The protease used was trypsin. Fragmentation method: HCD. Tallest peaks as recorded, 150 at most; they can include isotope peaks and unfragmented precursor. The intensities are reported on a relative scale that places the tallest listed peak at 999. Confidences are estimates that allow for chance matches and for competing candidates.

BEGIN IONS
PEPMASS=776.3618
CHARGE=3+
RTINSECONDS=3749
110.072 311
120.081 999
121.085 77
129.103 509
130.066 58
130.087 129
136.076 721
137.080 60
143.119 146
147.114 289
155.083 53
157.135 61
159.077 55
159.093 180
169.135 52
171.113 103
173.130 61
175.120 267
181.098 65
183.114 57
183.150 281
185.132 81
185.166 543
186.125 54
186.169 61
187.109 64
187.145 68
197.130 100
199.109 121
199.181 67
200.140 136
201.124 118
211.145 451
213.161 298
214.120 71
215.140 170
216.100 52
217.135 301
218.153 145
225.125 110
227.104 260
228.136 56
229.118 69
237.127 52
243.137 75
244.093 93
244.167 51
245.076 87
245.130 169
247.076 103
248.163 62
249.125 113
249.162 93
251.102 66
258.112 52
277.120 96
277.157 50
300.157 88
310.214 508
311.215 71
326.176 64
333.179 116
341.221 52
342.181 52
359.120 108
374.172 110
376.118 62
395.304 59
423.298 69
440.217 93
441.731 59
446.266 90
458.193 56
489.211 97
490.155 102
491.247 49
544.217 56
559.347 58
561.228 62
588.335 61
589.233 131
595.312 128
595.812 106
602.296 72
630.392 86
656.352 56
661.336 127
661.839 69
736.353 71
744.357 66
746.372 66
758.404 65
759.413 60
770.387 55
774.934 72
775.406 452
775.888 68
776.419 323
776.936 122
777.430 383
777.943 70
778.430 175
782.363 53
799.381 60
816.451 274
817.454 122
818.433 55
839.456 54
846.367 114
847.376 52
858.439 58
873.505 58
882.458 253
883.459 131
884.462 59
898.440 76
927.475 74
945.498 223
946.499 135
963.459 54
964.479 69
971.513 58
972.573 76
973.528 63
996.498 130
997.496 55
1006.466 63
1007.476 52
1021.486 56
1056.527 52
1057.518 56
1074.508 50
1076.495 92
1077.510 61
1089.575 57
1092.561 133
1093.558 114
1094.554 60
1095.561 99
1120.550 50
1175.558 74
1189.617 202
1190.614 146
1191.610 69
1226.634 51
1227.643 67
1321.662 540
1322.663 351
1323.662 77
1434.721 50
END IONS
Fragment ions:
- y1, 147.114
- y2, 218.153
- y3, 333.179
- y4, 446.266
- y5, 559.347
- y6, 630.392
- y8, 816.451
- y9, 945.498
- y10, 1092.561
- y11, 1189.617
- y11(2+), 595.312
- b2, 214.120
- b3, 342.181
- b4, 489.211
- b5, 602.296
- b7, 846.367
- y1-18, 129.103
- y1-17, 130.087
- y2-18, 200.140
- y2-17, 201.124
- y9-18, 927.475
- a2, 186.125
- int(GEA), 258.112
- int(LDA), 300.157
- int(EPF), 374.172
- imm(F), 120.081
- imm(Y), 136.076
- imm(F) isotope, 121.085
- imm(Y) isotope, 137.080
- y11(2+) isotope, 595.812
- y8 isotope, 817.454
- b7 isotope, 847.376
- y9 isotope, 946.499
- y10 isotope, 1093.558
- y10 2nd isotope, 1094.554
- y11 isotope, 1190.614
- y11 2nd isotope, 1191.610
Sequences that fit:
* VNQM[Oxidation]IEDYEPFEGEALLDAK (prob. 0.99)
Mods: oxidation on M4; Formula: C102H155N23O37S; Theoretical neutral mass: 2326.0675 Da; Error: -1.7 ppm; Cleavages seen: 15 of 19; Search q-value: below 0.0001; Precursor neutral mass: 2326.064 Da; Order not shown by the fragments: V1-N2, E6-D7, Y8-E9, G13-E14